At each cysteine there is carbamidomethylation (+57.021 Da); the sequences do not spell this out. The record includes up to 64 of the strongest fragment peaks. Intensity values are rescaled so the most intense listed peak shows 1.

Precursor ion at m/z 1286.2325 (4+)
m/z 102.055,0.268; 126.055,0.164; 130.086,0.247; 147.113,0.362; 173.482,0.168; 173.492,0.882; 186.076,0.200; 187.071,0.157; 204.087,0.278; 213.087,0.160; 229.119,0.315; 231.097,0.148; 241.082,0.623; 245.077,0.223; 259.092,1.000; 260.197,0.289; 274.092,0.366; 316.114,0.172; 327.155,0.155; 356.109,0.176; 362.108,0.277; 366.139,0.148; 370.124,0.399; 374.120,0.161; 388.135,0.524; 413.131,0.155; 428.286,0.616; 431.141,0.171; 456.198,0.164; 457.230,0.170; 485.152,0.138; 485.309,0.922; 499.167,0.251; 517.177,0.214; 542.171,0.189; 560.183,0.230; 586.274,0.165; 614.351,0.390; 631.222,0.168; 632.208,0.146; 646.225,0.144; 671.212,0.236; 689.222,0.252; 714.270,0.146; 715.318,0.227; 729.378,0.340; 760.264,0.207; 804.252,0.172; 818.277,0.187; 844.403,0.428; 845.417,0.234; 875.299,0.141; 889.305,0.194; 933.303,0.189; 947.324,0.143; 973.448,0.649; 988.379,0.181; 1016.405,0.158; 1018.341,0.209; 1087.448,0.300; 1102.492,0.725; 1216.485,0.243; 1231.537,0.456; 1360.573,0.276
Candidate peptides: no confident match
Precursor neutral mass: 5140.901 Da

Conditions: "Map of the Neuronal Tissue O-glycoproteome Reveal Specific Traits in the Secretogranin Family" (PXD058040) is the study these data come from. The sample comes from Homo sapiens. The sample: strain: SH-SY5Y; material: conditioned culture medium (secretome); genotype: wild type; medium: serum-free RPMI. Protein cleavage by trypsin. Spectra were acquired by HCD fragmentation; the instrument was Orbitrap Fusion.